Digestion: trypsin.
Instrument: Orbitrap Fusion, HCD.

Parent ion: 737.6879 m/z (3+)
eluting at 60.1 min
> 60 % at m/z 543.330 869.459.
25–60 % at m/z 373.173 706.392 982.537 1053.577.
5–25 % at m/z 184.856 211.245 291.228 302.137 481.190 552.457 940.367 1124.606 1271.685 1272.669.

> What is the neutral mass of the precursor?
2210.042 Da, where the mass equals 3 times (m/z − 1.00728).

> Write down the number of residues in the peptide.
19 residues.

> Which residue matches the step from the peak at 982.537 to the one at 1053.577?
It works out to 71.040, which fits alanine (A) (residue mass 71.037).

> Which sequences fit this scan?
SDVAMYDSAFAALYYPWIK
Estimated probability: 0.99

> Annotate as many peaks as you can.
543.330 y4, 706.392 y5, 869.459 y6, 982.537 y7, 1053.577 y8, 1124.606 y9, 1271.685 y10, 302.137 b3, 373.173 b4, 940.367 b9

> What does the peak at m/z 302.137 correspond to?
The peak at m/z 302.137 comes from b3, that is, the first 3 residues (SDV), charge 1+.

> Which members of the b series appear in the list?
b3, b4 and b9.

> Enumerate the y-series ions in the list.
y4, y5, y6, y7, y8, y9 and y10.

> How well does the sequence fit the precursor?
Computed m/z 737.6871, giving +1.1 ppm error.